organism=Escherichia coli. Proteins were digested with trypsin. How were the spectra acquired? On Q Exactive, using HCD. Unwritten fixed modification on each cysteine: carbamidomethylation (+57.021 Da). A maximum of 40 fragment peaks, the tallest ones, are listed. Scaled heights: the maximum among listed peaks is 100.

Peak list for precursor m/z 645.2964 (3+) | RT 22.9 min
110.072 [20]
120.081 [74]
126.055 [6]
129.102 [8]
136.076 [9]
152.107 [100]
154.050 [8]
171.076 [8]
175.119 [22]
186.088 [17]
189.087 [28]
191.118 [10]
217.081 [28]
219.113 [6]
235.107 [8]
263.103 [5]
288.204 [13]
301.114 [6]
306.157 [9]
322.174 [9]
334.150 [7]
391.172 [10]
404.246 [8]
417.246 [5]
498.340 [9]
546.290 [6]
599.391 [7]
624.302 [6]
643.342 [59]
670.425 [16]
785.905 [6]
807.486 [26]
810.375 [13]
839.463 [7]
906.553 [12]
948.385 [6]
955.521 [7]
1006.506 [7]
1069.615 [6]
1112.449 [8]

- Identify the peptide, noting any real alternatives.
  FDFSHNEAM[Oxidation]K[Crotonyl]PEEIR
Probability: 0.99
Other candidates: none close

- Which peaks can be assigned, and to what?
  175.119 y1, 288.204 y2, 417.246 y3, 546.290 y4, 643.342 y5, 322.174 y5++, 839.463 y6, 263.103 b2, 948.385 b8, 235.107 a2, 110.072 immonium H, 120.081 immonium F
Likely interfering peptide: SEFAENDAYVHATPLIR (3+), giving 217.081 b2, 498.340 y4, 599.391 y5, 670.425 y6, 807.486 y7, 906.553 y8, 1069.615 y9